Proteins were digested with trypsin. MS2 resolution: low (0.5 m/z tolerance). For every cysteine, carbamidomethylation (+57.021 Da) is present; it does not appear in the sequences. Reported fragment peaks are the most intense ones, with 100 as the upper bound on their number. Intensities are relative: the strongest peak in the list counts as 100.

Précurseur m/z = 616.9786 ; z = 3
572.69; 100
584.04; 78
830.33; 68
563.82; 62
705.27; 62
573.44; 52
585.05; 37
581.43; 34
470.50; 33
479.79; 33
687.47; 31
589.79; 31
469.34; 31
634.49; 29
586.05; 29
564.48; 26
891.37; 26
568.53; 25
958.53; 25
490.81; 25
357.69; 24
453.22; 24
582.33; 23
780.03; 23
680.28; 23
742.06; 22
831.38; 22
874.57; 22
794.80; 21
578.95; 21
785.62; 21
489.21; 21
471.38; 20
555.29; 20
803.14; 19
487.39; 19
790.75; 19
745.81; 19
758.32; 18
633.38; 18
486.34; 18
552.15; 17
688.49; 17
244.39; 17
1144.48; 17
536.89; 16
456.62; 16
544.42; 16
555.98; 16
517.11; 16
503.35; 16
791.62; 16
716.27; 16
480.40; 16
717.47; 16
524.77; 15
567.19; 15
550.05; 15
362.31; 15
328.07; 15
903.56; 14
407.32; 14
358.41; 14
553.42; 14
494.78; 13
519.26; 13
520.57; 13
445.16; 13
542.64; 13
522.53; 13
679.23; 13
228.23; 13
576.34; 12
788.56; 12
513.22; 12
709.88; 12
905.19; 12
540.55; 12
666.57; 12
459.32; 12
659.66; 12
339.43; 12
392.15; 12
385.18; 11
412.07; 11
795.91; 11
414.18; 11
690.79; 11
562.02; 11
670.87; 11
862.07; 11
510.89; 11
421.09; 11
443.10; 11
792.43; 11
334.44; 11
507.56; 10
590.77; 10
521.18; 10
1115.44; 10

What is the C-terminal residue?
K, that is, lysine.

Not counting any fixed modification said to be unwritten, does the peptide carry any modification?
Negative.

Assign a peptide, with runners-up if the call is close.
{"AKYQTISVQNDDQNPK": "95%"}

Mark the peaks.
  479.79 y8^2+
  486.34 y4
  567.19 b10^2+
  572.69 y10^2+
  705.27 b6
  716.27 y6
  830.33 y7
  831.38 y7 iso1
  891.37 b8
  1144.48 y10

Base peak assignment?
At m/z 572.69: y10^2+, corresponding to the last 10 residues (SVQNDDQNPK), charge 2+.

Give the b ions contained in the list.
b6, b8 and b10.

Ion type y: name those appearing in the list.
y4, y6, y7, y8 and y10.

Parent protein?
AMP deaminase (AMD1, P15274), residues 204 to 219.